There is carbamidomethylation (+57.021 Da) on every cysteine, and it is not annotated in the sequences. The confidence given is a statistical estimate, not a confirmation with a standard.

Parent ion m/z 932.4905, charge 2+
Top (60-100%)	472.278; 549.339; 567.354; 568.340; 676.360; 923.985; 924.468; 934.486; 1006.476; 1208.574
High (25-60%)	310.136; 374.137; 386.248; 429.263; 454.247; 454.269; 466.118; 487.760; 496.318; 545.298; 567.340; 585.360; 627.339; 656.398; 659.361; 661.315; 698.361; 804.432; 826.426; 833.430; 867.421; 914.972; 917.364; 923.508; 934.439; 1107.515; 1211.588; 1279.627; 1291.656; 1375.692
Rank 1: TVIASLATTN[+0.9840]SGATNNISK
Posterior probability: 0.85
Modified residues: deamidation on N10; Precursor mass error: +4.2 ppm; Bonds covered: 7 of 18
Explained peaks:
b5-H2O: 454.269
b5: 472.278
b6-H2O: 567.354
b6: 585.360
b7: 656.398
y6: 676.360
y8: 804.432
parent-NH3++: 923.985
y10: 1006.476
y11: 1107.515
y12: 1208.574
y13: 1279.627
y14-NH3: 1375.692

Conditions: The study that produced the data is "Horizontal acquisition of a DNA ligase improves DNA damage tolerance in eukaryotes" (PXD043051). The specimen is from Adineta vaga. Proteins were digested with trypsin. Acquired on timsTOF Pro.